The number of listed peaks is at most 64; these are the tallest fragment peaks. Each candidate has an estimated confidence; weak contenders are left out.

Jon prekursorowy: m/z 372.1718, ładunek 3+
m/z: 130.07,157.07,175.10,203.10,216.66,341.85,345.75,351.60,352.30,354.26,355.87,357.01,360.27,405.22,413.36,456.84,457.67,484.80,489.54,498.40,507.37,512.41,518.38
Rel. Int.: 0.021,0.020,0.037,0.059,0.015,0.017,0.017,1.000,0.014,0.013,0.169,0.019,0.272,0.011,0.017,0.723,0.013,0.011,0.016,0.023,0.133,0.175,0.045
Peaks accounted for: 355.87 y5 2+, 456.84 y7 2+ +SD, 507.37 y8 2+ +T, 130.07 y1-NH3, 498.40 y8-H2O 2+, 175.10 a2
Suggested sequence: TTSDYDREK
Reliability: secure
Modified residues: none
Formula: C45H71N13O20
Monoisotopic mass: 1113.4938 Da
Matched intensity: 39%
Bond coverage: 3 of 8
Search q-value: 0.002
Precursor neutral mass: 1113.494 Da
Residues the ladder does not order: S3-D4, Y5-K9

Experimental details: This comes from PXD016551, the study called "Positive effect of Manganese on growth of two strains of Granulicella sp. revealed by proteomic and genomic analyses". The sample material stems from Granulicella sp. Sample conditions: strain: 5B5; genome: CP046444; material: cells (cytosolic protein extract); time: day 4 of growth; medium: PSYL5 medium. The sample was digested using trypsin. Fragment spectra were generated by CID and measured on LTQ Orbitrap Velos. Fragments were measured at unit resolution, so match them within 0.5 m/z.